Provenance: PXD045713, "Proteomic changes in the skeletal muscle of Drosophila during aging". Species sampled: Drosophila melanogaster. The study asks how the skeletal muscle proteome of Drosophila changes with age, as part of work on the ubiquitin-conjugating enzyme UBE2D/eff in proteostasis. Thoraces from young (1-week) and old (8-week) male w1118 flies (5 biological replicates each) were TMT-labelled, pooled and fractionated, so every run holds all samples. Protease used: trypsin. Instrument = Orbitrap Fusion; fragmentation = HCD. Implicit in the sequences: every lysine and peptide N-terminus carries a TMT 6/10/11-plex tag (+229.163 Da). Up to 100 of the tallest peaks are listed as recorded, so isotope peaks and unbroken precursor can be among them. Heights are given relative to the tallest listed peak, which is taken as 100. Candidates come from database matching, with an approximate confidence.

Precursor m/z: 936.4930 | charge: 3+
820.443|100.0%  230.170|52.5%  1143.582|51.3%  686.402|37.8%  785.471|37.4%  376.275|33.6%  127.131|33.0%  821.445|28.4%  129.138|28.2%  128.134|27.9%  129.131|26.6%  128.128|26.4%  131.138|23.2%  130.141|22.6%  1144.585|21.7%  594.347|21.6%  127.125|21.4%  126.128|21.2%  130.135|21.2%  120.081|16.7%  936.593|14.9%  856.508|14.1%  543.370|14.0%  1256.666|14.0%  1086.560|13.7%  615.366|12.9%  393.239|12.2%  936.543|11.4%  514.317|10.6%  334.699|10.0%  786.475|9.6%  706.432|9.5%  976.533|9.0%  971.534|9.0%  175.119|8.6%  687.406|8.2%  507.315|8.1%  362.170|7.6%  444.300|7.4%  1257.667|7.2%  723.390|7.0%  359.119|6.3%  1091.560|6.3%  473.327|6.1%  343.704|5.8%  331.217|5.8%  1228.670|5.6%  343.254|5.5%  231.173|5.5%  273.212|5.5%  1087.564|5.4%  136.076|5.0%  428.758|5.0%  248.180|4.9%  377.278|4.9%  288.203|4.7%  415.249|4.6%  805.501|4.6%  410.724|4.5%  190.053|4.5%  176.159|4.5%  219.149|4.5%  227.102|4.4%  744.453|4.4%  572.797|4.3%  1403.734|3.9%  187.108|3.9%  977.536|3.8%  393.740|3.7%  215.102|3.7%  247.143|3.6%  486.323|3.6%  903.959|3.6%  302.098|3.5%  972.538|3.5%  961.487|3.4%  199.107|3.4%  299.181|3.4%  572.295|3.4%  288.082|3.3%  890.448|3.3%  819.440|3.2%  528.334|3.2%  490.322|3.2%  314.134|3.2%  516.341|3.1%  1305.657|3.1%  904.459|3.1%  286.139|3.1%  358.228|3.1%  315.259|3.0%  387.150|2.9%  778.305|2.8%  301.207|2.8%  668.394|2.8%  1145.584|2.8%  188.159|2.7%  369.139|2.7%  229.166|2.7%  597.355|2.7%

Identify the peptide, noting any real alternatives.
GQVTAVADDGIFVDVDGVPESMK (99%)

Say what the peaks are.
120.08: imm F
126.13: tag reporter
127.13: tag reporter
127.13: tag reporter
128.13: tag reporter
128.13: tag reporter
129.13: tag reporter
129.14: tag reporter
130.14: tag reporter
130.14: tag reporter
131.14: tag reporter
187.11: internal-VD-28
199.11: internal-PE-28
215.10: internal-VD
219.15: internal-FV-28
227.10: internal-PE
230.17: tag ion
231.17: tag ion iso1
247.14: internal-FV
286.14: internal-VAD
288.08: internal-DDG
302.10: internal-ADD
314.13: internal-PES
359.12: internal-ADDG
362.17: internal-FVD
376.28: y1
377.28: y1 iso1
387.15: internal-DVDG
410.72: y5(2+)
415.25: b2
486.32: a3
507.32: y2
514.32: b3
594.35: y3
597.36: b4-18
615.37: b4
668.39: b5-18
686.40: b5
687.41: b5 iso1
723.39: y4
785.47: b6
786.48: b6 iso1
820.44: y5
821.45: y5 iso1
856.51: b7
971.53: b8
972.54: b8 iso1
976.53: y7
977.54: y7 iso1
1086.56: b9
1087.56: b9 iso1
1091.56: y8
1143.58: b10
1144.59: b10 iso1
1145.58: b10 iso2
1228.67: a11
1256.67: b11
1257.67: b11 iso1
1305.66: y10
1403.73: b12

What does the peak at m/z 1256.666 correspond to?
It is b11 at m/z 1256.666: the first 11 residues (GQVTAVADDGI), charge 1+.

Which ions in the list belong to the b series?
b2, b3, b4, b5, b6, b7, b8, b9, b10, b11 and b12.